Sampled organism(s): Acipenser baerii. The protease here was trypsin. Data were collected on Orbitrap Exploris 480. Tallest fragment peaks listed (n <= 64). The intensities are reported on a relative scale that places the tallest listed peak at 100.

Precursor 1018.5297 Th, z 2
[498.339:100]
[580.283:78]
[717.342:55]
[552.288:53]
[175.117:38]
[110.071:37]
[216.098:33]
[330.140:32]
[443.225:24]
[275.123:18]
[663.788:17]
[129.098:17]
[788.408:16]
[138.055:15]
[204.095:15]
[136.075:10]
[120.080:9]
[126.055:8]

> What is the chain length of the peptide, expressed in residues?
Residue count: 17.

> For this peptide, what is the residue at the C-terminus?
Arginine, R.

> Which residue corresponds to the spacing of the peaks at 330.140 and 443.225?
It works out to 113.085, which fits leucine or isoleucine (L/I) (residue mass 113.084).

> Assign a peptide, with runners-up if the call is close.
SQNLHHSTYEELVPLIR (0.99)

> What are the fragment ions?
175.117 y1 +R, 498.339 y4 +PLI, 216.098 b2 +SQ, 330.140 b3 +N, 443.225 b4 +L, 580.283 b5 +H, 717.342 b6 +H, 663.788 b11^2, 552.288 a5, 275.123 int HH, 110.071 imm(H), 136.075 imm(Y)

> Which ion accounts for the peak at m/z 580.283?
m/z 580.283 = b5; the first 5 residues (SQNLH), charge 1+.

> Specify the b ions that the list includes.
b2, b3, b4, b5, b6 and b11.

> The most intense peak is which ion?
At m/z 498.339: y4, corresponding to the last 4 residues (PLIR), charge 1+.